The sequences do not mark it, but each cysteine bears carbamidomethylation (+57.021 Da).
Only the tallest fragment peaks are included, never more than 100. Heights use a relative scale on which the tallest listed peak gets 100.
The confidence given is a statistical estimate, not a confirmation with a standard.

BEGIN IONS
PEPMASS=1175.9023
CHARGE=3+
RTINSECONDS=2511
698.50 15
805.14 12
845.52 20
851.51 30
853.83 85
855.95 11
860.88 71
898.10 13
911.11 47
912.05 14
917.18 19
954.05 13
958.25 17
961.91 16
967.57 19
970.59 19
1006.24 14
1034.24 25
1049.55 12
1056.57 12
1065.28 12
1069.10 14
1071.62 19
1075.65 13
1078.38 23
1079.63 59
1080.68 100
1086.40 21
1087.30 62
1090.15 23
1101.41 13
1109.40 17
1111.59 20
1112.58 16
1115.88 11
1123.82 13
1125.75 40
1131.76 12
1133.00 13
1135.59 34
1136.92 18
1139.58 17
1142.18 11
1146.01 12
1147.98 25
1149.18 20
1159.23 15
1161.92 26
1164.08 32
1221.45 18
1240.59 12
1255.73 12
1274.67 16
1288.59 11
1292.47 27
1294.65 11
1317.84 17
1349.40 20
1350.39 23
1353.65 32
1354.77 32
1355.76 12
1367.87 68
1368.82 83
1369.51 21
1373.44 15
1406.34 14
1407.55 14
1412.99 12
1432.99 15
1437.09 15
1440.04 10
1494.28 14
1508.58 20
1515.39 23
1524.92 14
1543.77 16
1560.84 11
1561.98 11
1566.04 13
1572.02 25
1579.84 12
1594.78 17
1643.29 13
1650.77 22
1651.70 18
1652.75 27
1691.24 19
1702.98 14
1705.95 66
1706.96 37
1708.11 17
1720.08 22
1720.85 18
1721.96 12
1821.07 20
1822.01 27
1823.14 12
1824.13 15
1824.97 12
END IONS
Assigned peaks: no assignments
Assignment: no peptide assigned

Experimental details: The sample was prepared from Staphylococcus aureus. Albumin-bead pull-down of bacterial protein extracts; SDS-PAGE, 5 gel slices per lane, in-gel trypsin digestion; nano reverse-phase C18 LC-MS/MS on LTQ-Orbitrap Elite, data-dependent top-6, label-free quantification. Conditions of this sample: genotype: wild type; treatment: albumin bait; extract: albumin pull-down. Proteins were proteolysed with trypsin. MS2 spectra: CID, acquired on LTQ Orbitrap Elite. Fragment m/z values are accurate only to about 0.5.